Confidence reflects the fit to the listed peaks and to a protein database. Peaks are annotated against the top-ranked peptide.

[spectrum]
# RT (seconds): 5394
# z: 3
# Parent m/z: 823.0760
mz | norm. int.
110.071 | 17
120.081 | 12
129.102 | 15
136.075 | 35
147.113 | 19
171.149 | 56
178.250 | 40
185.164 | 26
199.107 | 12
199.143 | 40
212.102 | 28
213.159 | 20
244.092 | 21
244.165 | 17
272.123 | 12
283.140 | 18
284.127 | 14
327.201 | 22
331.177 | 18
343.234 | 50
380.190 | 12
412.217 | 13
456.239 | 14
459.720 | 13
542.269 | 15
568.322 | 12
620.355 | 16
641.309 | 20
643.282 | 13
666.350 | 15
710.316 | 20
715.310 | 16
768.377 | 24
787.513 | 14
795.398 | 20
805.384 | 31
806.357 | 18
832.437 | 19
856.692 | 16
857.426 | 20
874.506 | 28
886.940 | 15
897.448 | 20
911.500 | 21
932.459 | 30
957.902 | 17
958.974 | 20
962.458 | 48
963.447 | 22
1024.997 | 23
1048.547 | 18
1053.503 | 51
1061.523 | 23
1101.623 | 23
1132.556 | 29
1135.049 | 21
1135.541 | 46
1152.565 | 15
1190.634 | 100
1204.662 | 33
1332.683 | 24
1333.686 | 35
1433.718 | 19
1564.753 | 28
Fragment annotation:
* 171.149 = a2
* 1053.503 = y21 2+
* 962.458 = y8
* 1135.541 = b12
* 199.143 = b2
* 136.075 = Y immonium
* 1333.686 = y12 iso1
* 932.459 = y17 2+
* 1132.556 = y10
* 1564.753 = y14
* 1332.683 = y12
* 1024.997 = y20 2+
* 1061.523 = y9
* 1135.049 = y22 2+
* 857.426 = y7-H2O
* 958.974 = y18-H2O 2+
* 272.123 = internal-AAE
Rank 1: VVYGGGAAEVTMSLAVSEEADKQR
Reliability: 0.90
Mods: none; Formula: C104H171N29O38S; Precursor mass error: +0.0 ppm; Share of listed intensity explained: 35%; Bonds covered: 9 of 23; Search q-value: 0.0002; Measured neutral mass: 2466.206 Da; Stretches of unproven order: G5-A7, A8-V10, T11-M12, S13-L14, S17-R24

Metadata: Recorded for this sample: organism: Saccharomyces cerevisiae. The enzyme used for digestion was trypsin. Ion dissociation was performed by HCD.